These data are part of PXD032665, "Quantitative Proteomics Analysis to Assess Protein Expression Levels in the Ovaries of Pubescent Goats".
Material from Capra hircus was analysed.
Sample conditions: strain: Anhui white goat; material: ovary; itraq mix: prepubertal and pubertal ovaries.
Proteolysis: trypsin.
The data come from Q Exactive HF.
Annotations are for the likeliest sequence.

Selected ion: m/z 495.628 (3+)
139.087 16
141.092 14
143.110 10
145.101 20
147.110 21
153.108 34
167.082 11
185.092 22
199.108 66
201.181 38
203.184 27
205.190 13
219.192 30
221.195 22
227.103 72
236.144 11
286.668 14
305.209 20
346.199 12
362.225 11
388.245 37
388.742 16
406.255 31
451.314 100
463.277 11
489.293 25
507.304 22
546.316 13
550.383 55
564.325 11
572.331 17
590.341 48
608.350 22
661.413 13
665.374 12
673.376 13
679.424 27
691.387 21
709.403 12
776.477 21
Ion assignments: 451.31: y1, 227.10: int. PE, 199.11: int. TP, 550.38: y2, 590.34: b3-18, 406.26: b1, 679.42: y3, 489.29: b2-18, 608.35: b3, 507.30: b2, 691.39: b4-18, 776.48: y4, 305.21: tag ion, 388.74: y4^2, 661.41: y3-18, 709.40: b4
Candidate peptides:
1. (+304.21)-TTTTPEVK(+304.21) | almost certain
Formula: C51[13C]14H113N15[15N]2O21
Calculated mass: 1483.8707 Da
Matched intensity: 56%
Bond coverage: 7 of 7
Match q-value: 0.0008
From protein: Microtubule associated protein 1B (MAP1B, A0A452EI94)
Protein positions: 2302-2309
Organism: Capra hircus
Measured neutral mass: 1483.862 Da
Stretches of unproven order: none